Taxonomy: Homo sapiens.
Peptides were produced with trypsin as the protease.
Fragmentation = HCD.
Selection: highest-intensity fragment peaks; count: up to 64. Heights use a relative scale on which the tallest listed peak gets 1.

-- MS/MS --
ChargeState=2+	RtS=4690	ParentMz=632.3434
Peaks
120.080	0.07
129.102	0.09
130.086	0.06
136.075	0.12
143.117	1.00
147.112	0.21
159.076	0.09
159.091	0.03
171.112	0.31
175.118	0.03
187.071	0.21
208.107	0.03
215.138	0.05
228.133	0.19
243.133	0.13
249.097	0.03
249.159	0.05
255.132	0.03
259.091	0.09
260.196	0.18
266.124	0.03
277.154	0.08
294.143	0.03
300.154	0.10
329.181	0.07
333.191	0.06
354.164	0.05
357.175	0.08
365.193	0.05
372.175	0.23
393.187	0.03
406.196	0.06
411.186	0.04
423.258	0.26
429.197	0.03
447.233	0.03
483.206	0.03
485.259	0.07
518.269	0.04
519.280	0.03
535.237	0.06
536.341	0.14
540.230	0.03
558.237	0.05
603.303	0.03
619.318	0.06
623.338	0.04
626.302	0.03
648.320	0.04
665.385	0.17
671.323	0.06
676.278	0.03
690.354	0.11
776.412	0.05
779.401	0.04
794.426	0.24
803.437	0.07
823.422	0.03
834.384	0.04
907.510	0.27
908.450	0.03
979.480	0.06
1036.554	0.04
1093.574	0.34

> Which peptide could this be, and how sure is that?
GLGELQ(deam)ELYLK (99%)

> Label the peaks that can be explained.
ion	m/z
y1-H2O	129.102
y1-NH3	130.086
imm Y	136.075
a2	143.117
y1	147.112
internal GE-CO	159.076
b2	171.112
internal GE	187.071
internal EL-CO	215.138
b3	228.133
internal EL	243.133
internal LY-CO	249.159
internal Q(deam)E	259.091
y2	260.196
internal LY	277.154
internal LGE	300.154
a4	329.181
internal ELQ(deam)-H2O	354.164
b4	357.175
internal ELQ(deam)	372.175
internal ELY	406.196
y3	423.258
internal GELQ(deam)	429.197
internal LQ(deam)EL	485.259
internal ELYL	519.280
internal Q(deam)ELY	535.237
y4	536.341
precursor-H2O++	623.338
y5	665.385
y6-H2O	776.412
y6	794.426
b8-H2O	823.422
y7	907.510
y8	1036.554
y9	1093.574

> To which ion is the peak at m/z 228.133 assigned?
Assignment for m/z 228.133: b3, i.e. the first 3 residues (GLG), charge 1+.